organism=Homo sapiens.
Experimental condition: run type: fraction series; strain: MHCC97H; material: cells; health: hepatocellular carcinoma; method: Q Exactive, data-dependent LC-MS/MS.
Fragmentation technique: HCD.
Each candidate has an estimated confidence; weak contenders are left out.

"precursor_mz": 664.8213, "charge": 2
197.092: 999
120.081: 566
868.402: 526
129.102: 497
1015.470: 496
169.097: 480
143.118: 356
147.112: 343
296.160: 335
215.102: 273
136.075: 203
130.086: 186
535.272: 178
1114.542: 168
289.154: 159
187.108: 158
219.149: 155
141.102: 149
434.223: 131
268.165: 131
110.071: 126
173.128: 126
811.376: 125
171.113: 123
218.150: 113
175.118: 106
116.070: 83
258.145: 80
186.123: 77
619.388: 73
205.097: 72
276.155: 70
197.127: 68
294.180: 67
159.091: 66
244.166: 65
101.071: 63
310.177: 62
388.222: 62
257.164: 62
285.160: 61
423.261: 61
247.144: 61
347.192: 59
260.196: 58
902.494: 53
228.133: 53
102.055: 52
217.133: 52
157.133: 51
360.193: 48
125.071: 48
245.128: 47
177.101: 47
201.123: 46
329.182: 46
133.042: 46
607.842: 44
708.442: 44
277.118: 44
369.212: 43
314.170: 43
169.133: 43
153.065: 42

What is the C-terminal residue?
K = lysine.

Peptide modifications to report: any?
Yes, this peptide has acetylation on the N-terminus.

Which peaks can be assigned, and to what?
147.112 y1, 218.150 y2, 347.192 y3, 434.223 y4, 535.272 y5, 811.376 y7, 868.402 y8, 1015.470 y9, 1114.542 y10, 215.102 b2, 314.170 b3, 129.102 y1-H2O, 130.086 y1-NH3, 201.123 y2-NH3, 329.182 y3-H2O, 197.092 b2-H2O, 296.160 b3-H2O, 116.070 a1, 187.108 a2, 143.118 int AV-CO, 171.113 int AV, 177.101 int FG-CO, 205.097 int FG, 219.149 int VF-CO, 247.144 int VF, 277.118 int FE, 102.055 imm(E), 120.081 imm(F)

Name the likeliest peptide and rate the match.
(ac)-TAVFGFETSEAK
Probability: 0.99
Runners-up: none in contention